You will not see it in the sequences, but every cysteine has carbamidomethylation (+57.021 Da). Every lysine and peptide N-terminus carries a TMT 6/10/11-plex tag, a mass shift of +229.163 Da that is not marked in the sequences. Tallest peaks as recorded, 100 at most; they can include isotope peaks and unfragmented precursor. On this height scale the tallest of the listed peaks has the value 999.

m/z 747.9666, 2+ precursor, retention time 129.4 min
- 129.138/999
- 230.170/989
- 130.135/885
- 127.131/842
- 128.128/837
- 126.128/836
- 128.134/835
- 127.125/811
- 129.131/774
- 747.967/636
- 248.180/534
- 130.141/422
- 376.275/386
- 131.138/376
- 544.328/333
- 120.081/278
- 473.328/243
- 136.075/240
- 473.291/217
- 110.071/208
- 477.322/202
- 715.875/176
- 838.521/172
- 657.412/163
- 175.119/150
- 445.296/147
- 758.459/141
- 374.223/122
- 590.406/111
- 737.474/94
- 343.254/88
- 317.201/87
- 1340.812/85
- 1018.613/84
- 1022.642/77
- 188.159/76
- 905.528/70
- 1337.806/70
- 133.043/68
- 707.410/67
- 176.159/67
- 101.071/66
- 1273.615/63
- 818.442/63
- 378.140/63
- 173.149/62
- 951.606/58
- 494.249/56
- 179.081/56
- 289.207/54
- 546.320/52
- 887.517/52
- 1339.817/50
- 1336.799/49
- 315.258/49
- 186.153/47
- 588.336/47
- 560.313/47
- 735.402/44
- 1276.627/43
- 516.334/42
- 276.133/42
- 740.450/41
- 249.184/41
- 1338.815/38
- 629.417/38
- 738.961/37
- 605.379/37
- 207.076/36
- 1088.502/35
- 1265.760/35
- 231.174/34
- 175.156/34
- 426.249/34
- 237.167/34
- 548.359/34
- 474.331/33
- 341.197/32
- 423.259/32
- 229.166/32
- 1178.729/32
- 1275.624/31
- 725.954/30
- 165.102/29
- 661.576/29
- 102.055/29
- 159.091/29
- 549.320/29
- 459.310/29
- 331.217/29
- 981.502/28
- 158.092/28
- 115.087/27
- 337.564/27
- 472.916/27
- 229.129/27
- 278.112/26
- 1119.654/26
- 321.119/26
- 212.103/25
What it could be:
1) SGVAITFLTK [0.99]
Mods: only the fixed ones; Molecular formula: C64[13C]8H121N13[15N]2O18; Monoisotopic mass: 1493.9223 Da; Mass error: -2.4 ppm; Share of listed intensity explained: 76%; Bonds covered: 9 of 9; Protein: Probable ATP-dependent RNA helicase DDX23 (Ddx23, D3Z0M9)
Peak annotations: reporter (129.14) | whole tag (230.17) | reporter (130.14) | reporter (127.13) | reporter (128.13) | reporter (126.13) | reporter (128.13) | reporter (127.13) | reporter (129.13) | prec(2+) (747.97) | reporter (130.14) | y1 (376.28) | reporter (131.14) | b4 (544.33) | imm(F) (120.08) | b3 (473.29) | y2 (477.32) | y5 (838.52) | b5 (657.41) | a3 (445.30) | b6 (758.46) | b2 (374.22) | y3 (590.41) | y4 (737.47) | b1 (317.20) | b8 (1018.61) | y7 (1022.64) | b7 (905.53) | y6 (951.61) | a1 (289.21) | b7-H2O (887.52) | a4 (516.33) | b6-H2O (740.45) | a5 (629.42) | prec-H2O(2+) (738.96) | whole tag M+1 (231.17) | y9 (1178.73) | y2-H2O (459.31) | b9 (1119.65)

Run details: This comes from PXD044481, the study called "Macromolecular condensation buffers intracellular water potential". The sample under study is from Mus musculus. Cleaved with trypsin. The instrument was Q Exactive, and the fragmentation method was HCD.